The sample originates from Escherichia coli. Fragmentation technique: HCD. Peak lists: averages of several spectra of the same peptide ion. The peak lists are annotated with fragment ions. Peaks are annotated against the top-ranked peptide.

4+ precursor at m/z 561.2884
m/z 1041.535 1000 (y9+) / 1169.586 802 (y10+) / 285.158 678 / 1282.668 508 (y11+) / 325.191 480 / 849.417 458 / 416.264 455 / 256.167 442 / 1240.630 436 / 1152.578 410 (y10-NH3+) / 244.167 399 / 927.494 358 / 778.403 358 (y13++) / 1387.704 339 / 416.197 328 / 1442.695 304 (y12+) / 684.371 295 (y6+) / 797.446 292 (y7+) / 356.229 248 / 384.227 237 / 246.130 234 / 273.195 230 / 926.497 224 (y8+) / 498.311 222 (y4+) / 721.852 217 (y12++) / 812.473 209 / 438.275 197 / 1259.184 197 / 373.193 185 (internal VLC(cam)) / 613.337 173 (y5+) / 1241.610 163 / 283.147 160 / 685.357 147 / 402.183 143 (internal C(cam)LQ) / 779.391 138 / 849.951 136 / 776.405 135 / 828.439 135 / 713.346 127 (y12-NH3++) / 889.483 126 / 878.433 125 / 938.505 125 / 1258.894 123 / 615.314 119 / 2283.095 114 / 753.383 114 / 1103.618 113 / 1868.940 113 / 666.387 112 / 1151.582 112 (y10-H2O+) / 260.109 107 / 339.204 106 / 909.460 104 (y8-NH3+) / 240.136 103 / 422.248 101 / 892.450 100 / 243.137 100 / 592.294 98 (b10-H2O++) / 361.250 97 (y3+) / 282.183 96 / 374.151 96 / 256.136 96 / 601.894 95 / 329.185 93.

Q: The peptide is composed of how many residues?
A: A total of 19 residues.

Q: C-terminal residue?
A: K, lysine.

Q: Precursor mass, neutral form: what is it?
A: It is 2241.124 Da, since (m/z − 1.00728) × 4 gives that value.

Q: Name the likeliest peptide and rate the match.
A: C(cam)SALRVLC(cam)LQDEIADHTLK
Probability correct: 0.99
Also possible: -

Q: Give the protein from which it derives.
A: Bifunctional protein PutA (putA, P09546), residues 917 to 935.

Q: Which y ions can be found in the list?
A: y3, y4, y5, y6, y7, y8, y9, y10, y11, y12 and y13.